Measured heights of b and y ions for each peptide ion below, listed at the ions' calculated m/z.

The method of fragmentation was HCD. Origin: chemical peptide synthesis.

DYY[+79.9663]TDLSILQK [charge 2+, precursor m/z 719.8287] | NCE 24
147.113 (16) (y1)
275.171 (17) (y2)
279.098 (34) (b2)
388.255 (30) (y3)
501.340 (15) (y4)
522.127 (44) (b3)
580.784 (6) (y9^2)
588.372 (47) (y5)
623.175 (14) (b4)
662.315 (15) (y10^2)
738.202 (16) (b5)
816.483 (31) (y7)
851.286 (15) (b6)
917.530 (72) (y8)
938.318 (4) (b7)
1051.402 (3) (b8)
1160.560 (100) (y9)
1164.486 (6) (b9)
1292.545 (4) (b10)

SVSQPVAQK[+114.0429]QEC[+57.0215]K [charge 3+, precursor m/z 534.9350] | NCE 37
147.113 (17) (y1)
187.108 (81) (b2)
274.140 (7) (b3)
307.143 (50) (y2)
402.198 (5) (b4)
403.695 (2) (y5^2)
436.186 (19) (y3)
467.724 (2) (y6^2)
503.243 (12) (y7^2)
552.777 (6) (y8^2)
564.245 (33) (y4)
601.303 (84) (y9^2)
669.357 (2) (b7)
758.383 (2) (y12^2)
806.383 (48) (y5)
934.441 (21) (y6)
1005.478 (100) (y7)
1104.547 (21) (y8)
1201.599 (59) (y9)

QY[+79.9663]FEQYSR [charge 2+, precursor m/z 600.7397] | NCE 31
175.119 (30) (y1)
262.151 (58) (y2)
372.096 (21) (b2)
415.196 (1) (y6^2)
425.214 (100) (y3)
519.164 (5) (b3)
553.273 (86) (y4)
648.207 (4) (b4)
682.315 (73) (y5)
829.384 (97) (y6)
1026.360 (3) (b7)
1072.414 (23) (y7)

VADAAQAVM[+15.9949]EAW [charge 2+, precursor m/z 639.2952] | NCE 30
171.113 (15) (b2)
205.097 (100) (y1)
276.134 (25) (y2)
286.140 (16) (b3)
357.177 (12) (b4)
405.177 (3) (y3)
428.214 (14) (b5)
552.212 (5) (y4)
556.273 (21) (b6)
627.310 (27) (b7)
651.281 (3) (y5)
726.378 (16) (b8)
873.413 (7) (b9)
1002.456 (8) (b10)

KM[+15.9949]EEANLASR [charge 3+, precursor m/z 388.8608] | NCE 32
167.098 (1) (y3^2)
175.119 (30) (y1)
262.151 (83) (y2)
267.615 (2) (b4^2)
276.138 (7) (b2)
303.134 (2) (b5^2)
333.188 (100) (y3)
405.180 (8) (b3)
446.272 (35) (y4)
452.216 (5) (b8^2)
534.223 (24) (b4)
560.315 (13) (y5)
605.260 (16) (b5)
719.303 (14) (b6)

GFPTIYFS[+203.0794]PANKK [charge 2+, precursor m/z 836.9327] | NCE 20
403.198 (2) (b4)
516.282 (11) (b5)
557.341 (5) (y5)
679.345 (7) (b6)
734.888 (100) (y11^2)
808.422 (2) (y12^2)
826.413 (6) (b7)
847.452 (8) (y6)
994.520 (10) (y7)
1157.584 (25) (y8)
1270.668 (5) (y9)

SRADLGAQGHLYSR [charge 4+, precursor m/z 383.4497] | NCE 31
158.092 (4) (b3^2)
175.119 (17) (y1)
215.606 (4) (b4^2)
244.140 (6) (b2)
262.151 (10) (y2)
315.178 (4) (b3)
338.182 (17) (y5^2)
366.693 (16) (y6^2)
400.206 (1) (b8^2)
425.214 (31) (y3)
430.204 (100) (b4)
430.722 (8) (y7^2)
466.241 (11) (y8^2)
494.752 (20) (y9^2)
538.298 (34) (y4)
543.289 (8) (b5)
551.294 (2) (y10^2)
600.310 (17) (b6)
671.347 (1) (b7)
675.357 (12) (y5)
732.379 (24) (y6)
860.437 (3) (y7)

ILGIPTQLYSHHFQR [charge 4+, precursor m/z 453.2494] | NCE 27
175.119 (5) (y1)
227.175 (20) (b2)
284.197 (22) (b3)
294.156 (6) (y4^2)
303.178 (4) (y2)
325.491 (2) (y7^3)
362.686 (12) (y5^2)
363.186 (7) (y8^3)
397.281 (18) (b4)
406.202 (17) (y6^2)
450.246 (14) (y3)
471.906 (100) (y11^3)
487.733 (43) (y7^2)
494.334 (3) (b5)
509.600 (3) (y12^3)
544.275 (54) (y8^2)
587.305 (22) (y4)
595.381 (1) (b6)
608.305 (23) (y9^2)
658.828 (24) (y10^2)
707.355 (80) (y11^2)
723.440 (3) (b7)
724.364 (5) (y5)
763.897 (1) (y12^2)
792.408 (4) (y13^2)
811.396 (10) (y6)
974.459 (5) (y7)
1087.543 (2) (y8)